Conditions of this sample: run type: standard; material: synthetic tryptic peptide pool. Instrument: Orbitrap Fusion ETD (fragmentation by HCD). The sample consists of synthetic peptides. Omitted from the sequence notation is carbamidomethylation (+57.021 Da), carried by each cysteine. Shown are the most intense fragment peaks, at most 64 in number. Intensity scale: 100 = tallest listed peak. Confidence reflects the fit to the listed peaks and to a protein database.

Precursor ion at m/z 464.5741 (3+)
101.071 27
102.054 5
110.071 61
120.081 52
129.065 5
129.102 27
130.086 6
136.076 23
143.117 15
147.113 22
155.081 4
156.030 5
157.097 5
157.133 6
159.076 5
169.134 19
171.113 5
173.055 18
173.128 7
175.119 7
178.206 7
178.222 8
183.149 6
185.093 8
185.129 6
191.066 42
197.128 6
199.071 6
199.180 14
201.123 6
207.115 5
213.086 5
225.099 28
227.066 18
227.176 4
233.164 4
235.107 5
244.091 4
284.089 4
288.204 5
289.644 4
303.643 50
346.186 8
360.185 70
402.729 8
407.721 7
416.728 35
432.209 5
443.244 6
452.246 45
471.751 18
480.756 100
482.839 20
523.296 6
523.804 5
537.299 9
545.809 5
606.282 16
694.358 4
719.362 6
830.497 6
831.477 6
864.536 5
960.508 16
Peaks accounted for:
101.071 imm. Q
110.071 imm. H
120.081 imm. F
129.065 internal AG
143.117 internal GL-CO
157.097 internal SP-CO
157.133 internal LA-CO
171.113 internal GL
173.055 y(2)-H2O
185.093 internal SP
185.129 internal LA
191.066 y(2)
199.180 internal LL-CO
225.099 b(2)
227.176 internal LL
244.091 internal QD
303.643 b(5)^2
360.185 b(6)^2
407.721 b(7)-H2O^2
416.728 b(7)^2
432.209 y(4)
443.244 b(8)-H2O^2
452.246 b(8)^2
471.751 b(9)-H2O^2
480.756 b(9)^2
537.299 b(10)^2
606.282 b(5)
719.362 b(6)
960.508 b(9)
Ranked matches: {"HSPFHLLAGLQDG": "confident, 99%"}
Modifications: none
Molecular formula: C63H94N18O18
Mass error: +0.8 ppm
Matched intensity: 70%
Bond coverage: 8 of 12
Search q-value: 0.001
Observed mass: 1390.700 Da
Termini: one end was not made by the enzyme
Order not fixed by the main ion series: H1-S2, P3-H5, D12-G13